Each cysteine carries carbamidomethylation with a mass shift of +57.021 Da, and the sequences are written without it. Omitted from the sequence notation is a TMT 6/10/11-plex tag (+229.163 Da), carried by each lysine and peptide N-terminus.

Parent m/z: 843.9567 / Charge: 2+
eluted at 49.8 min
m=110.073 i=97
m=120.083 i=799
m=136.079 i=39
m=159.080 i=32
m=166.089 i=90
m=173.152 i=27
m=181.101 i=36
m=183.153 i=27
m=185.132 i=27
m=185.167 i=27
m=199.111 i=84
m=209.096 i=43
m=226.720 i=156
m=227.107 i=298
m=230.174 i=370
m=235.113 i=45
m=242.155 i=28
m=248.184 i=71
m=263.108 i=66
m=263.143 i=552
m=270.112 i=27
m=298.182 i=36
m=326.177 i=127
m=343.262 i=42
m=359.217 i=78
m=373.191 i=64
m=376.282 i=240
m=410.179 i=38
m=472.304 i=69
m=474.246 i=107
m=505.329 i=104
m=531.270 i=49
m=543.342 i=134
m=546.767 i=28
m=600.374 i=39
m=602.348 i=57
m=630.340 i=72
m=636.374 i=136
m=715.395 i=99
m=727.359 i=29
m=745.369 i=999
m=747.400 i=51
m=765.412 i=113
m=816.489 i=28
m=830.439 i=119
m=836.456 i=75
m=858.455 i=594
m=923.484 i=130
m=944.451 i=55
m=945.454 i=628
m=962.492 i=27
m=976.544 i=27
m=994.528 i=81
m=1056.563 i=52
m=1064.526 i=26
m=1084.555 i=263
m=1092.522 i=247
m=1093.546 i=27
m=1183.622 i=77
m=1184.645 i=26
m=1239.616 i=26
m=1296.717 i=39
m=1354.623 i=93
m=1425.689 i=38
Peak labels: 166.089 -> y_1 +F; 263.143 -> y_2 +P; 359.217 -> b_1 +E; 474.246 -> b_2 +D; 531.270 -> b_3 +G; 630.340 -> b_4 +V; 745.369 -> b_5 +D; 858.455 -> b_6 +I; 1084.555 -> b_8 +PE; 1183.622 -> b_9 +V; 1296.717 -> b_10 +L; 373.191 -> y_3-H2O; 727.359 -> b_5-H2O; 602.348 -> a_4; 1056.563 -> a_8; 199.111 -> int(PE-CO); 209.096 -> int(PE-H2O); 227.107 -> int(PE); 242.155 -> int(LQ); 326.177 -> int(DIP); 120.083 -> Imm-F; 230.174 -> tag ion; 1184.645 -> b_9 isotope
Candidates:
1. EDGVDIPEVLQPF, 99%
Mods: only the fixed ones
Calculated mass: 1685.8715 Da
Precursor error: +16.2 ppm
Intensity explained: 59%
Bonds covered: 11 of 12
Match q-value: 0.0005
Observed mass: 1685.899 Da
Cleavage: one end was not made by the enzyme
Order not shown by the fragments: P7-E8

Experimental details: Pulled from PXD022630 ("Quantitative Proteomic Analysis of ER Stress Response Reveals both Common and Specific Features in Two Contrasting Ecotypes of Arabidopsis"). The sample analysed here came from Arabidopsis thaliana. The sample: material: whole seedlings. The peptides result from digestion with trypsin. Instrument used: Q Exactive. Fragmentation used: HCD.